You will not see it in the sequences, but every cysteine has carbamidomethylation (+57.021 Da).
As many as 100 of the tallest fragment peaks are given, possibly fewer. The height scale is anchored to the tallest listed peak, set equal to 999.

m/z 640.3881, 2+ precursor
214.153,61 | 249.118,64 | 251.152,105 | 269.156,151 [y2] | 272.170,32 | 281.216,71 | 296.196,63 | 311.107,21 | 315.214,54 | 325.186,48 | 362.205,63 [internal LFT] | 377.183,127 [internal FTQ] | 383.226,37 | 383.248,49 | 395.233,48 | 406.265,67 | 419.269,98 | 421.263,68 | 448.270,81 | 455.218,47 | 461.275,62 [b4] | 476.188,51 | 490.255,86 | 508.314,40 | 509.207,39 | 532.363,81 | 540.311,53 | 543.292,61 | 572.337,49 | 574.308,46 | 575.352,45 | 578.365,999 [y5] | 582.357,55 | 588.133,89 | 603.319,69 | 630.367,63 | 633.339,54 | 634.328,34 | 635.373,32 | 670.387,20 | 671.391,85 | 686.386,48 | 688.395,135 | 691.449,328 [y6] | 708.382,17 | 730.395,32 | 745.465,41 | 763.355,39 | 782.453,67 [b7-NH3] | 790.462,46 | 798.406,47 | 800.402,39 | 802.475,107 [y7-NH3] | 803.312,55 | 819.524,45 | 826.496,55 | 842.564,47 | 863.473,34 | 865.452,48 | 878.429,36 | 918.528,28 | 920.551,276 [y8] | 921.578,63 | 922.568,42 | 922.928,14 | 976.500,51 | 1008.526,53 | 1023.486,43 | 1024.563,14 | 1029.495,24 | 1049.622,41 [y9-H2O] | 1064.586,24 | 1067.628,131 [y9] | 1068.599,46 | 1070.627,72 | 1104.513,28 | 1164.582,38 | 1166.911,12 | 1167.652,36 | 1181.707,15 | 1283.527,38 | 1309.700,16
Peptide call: VLFTQLPVLHI (confidence 0.99)
Mods: none
Calculated mass: 1278.7700 Da
Explained intensity: 40%
Cleavages seen: 6 of 10
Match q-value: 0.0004
From protein: Dynein axonemal heavy chain 8 (Dnah8, Q91XQ0)
Position in protein: 4665-4675
Specificity: one end was not made by the enzyme

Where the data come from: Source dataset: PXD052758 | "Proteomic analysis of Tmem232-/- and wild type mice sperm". Species of origin: Mus musculus. Conditions of this sample: material: sperm from caudal epididymis; time: 8 weeks old; multiplexed genotypes: Tmem232 knockout and wild type. The peptides come from proteins digested with trypsin. What were the spectra measured on? timsTOF Pro. The peak lists were processed by MaxQuant, which moves fragments of known charge to their 1+ m/z.